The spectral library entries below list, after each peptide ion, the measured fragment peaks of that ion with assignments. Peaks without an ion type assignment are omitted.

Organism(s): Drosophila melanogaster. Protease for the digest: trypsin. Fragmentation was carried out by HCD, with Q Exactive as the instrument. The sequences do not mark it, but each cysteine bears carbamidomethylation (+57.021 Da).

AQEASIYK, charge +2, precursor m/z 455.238
102.055 : 18% imm E
129.102 : 96% y1-H2O
130.086 : 67% y1-NH3
136.076 : 96% imm Y
147.113 : 85% y1
183.077 : 72% b2-NH3
200.103 : 32% b2
270.109 : 43% int. EAS-H2O
288.119 : 25% int. EAS
292.164 : 17% y2-H2O
310.176 : 100% y2
510.293 : 20% y4
581.327 : 11% y5
692.352 : 11% y6-H2O
710.369 : 17% y6
Certainty: 99%